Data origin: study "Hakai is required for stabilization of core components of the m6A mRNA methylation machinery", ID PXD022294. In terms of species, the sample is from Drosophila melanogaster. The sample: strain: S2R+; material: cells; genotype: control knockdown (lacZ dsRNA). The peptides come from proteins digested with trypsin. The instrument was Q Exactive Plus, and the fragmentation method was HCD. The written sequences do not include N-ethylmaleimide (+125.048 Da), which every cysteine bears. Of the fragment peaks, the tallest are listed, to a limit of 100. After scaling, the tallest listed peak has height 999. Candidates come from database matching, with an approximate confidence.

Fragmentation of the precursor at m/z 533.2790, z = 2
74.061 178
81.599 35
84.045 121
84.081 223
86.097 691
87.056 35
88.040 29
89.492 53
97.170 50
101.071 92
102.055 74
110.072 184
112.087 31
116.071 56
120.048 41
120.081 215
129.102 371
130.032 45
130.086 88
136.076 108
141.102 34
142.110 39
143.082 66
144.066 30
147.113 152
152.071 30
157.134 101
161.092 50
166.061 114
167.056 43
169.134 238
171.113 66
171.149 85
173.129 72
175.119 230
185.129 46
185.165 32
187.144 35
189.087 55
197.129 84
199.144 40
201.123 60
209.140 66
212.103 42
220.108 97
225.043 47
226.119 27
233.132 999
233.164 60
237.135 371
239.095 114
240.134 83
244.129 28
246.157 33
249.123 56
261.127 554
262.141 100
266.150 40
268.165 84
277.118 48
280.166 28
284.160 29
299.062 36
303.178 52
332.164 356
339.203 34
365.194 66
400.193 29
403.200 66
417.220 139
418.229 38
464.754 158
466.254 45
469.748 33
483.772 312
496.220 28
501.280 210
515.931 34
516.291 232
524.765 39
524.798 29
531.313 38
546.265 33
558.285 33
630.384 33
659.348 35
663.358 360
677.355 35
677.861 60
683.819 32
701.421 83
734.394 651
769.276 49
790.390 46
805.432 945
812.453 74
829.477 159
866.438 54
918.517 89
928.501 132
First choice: M(ox)LAAFVNQR (confident, 99%)
Modified residues: oxidation on M1 | Chemical formula: C46H76N14O13S | Monoisotopic mass: 1064.5437 Da | Intensity explained: 54% | Protein: Precocious dissociation of sisters 5, isoform A (pds5, A1Z8S6) | Taxon: Drosophila melanogaster | Precursor neutral mass: 1064.543 Da | Residues whose order the peaks leave open: none
Identified fragments:
m/z 175.119: y1 +R
m/z 303.178: y2 +Q
m/z 417.220: y3 +N
m/z 516.291: y4 +V
m/z 663.358: y5 +F
m/z 734.394: y6 +A
m/z 805.432: y7 +A
m/z 918.517: y8 +L
m/z 261.127: b2 +M(ox)L
m/z 332.164: b3 +A
m/z 403.200: b4 +A
m/z 400.193: y3-NH3
m/z 197.129: b2-CH4SO
m/z 268.165: b3-CH4SO
m/z 339.203: b4-CH4SO
m/z 120.048: a1
m/z 233.132: a2
m/z 501.280: parent-CH4SO^2
m/z 524.765: parent-NH3^2
m/z 143.082: internal AA
m/z 157.134: internal LA-CO
m/z 185.129: internal LA
m/z 84.045: immonium Q-NH3
m/z 86.097: immonium L/I
m/z 87.056: immonium N
m/z 101.071: immonium Q
m/z 112.087: immonium R-NH3
m/z 120.081: immonium F